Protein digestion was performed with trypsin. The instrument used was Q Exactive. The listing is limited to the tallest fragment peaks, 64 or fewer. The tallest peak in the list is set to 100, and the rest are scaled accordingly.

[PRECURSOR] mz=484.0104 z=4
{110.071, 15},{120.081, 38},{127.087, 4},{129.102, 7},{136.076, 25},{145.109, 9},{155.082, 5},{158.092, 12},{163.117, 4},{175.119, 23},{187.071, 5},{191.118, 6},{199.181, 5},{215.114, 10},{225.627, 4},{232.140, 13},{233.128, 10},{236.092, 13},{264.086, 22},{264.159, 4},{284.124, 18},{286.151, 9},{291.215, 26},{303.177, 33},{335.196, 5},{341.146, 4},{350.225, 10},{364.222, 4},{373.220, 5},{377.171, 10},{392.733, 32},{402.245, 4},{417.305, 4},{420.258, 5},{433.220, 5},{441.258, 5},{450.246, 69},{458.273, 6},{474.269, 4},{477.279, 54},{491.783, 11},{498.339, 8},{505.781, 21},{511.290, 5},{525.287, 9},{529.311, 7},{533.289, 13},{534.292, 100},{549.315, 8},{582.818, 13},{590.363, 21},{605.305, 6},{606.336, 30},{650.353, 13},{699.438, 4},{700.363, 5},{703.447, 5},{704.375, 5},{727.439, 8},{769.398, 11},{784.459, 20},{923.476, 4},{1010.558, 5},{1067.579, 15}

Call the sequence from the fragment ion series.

The neutral mass calculated from the precursor m/z 484.0104 and charge 4+ is 1932.012 Da.

y series, read from the C-terminus, beginning at water plus a proton (19.018):
y1 175.119: +156.101 = R
y2 232.140: +57.021 = G
y3 303.177: +71.037 = A
y4 450.246: +147.069 = F
y5 549.315: +99.069 = V
y6 606.336: +57.021 = G
y7 769.398: +163.062 = Y
y9 923.476: +154.078 = perhaps G + P (order unknown)
Whole peptide (MH+) minus the last y ion: 1009.54 = an unread stretch

Start at 1.007 (a proton) and follow the b series from the N-terminus:
b1 417.305: +416.298 = K(+144.10) with the terminal +144.10
b3 727.439: +310.134 = perhaps F + Y (order unknown)
b4 784.459: +57.020 = G
b6 1010.558: +226.099 = perhaps E + P (order unknown)
b7 1067.579: +57.021 = G

From b 1067.579, y 769.398 and the neutral mass: 97.05 = P

Partial sequence: [iTRAQ4plex]-K[iTRAQ4plex][310.134]G[226.099]GPYGVFAGR.

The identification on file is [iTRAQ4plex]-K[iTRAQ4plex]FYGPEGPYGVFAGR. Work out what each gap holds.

310.134 = FY (calculated 310.132)
226.099 = PE (calculated 226.095)
The whole peptide comes to 1932.014 Da, against 1932.012 measured.

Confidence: 99%
Interpreted peaks:
mz,ion
120.08,imm F
127.09,int GP-CO
136.08,imm Y
145.11,whole tag
155.08,int GP
158.09,y1-NH3
175.12,y1
187.07,int EG
215.11,y2-NH3
225.63,y4(2+)
232.14,y2
284.12,int GPE
286.15,y3-NH3
303.18,y3
341.15,int GPEG
364.22,b3(2+)
392.73,b4(2+)
417.31,b1
433.22,y4-NH3
441.26,b5(2+)
450.25,y4
505.78,b6(2+)
525.29,b7-H2O(2+)
534.29,b7(2+)
549.32,y5
582.82,b8(2+)
606.34,y6
699.44,a3
727.44,b3
769.40,y7
784.46,b4
923.48,y9
1010.56,b6
1067.58,b7